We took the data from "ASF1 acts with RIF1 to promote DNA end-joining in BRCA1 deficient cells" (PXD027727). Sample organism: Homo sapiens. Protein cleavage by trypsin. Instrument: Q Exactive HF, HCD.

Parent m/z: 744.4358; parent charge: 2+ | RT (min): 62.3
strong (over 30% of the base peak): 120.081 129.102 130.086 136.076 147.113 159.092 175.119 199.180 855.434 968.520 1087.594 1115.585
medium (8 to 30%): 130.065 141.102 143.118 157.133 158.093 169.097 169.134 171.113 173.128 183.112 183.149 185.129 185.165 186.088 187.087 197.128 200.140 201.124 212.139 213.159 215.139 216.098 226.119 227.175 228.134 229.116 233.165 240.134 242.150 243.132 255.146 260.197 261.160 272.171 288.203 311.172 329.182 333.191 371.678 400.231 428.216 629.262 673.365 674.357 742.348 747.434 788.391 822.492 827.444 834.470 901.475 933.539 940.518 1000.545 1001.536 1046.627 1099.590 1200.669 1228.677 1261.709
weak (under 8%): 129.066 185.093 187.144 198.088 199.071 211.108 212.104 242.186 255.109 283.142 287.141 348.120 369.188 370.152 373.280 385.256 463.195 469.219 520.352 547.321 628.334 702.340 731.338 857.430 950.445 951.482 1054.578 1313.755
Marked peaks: 147.113 y1, 260.197 y2, 373.280 y3, 520.352 y4, 629.262 b5, 742.348 b6, 371.678 b6^2, 855.434 b7, 428.216 b7^2, 968.520 b8, 1115.585 b9, 1228.677 b10, 129.102 y1-18, 130.086 y1-17, 242.186 y2-18, 1313.755 y11-18, 255.109 b2-17, 951.482 b8-17, 940.518 a8, 1087.594 a9, 1200.669 a10, 120.081 imm(F)
Peptide call: RDNNELLLFILK
Confidence: very high
Share of listed intensity explained: 38%; From protein: DNA replication licensing factor MCM2 (MCM2, P49736); Location: 826-837; Organism: Homo sapiens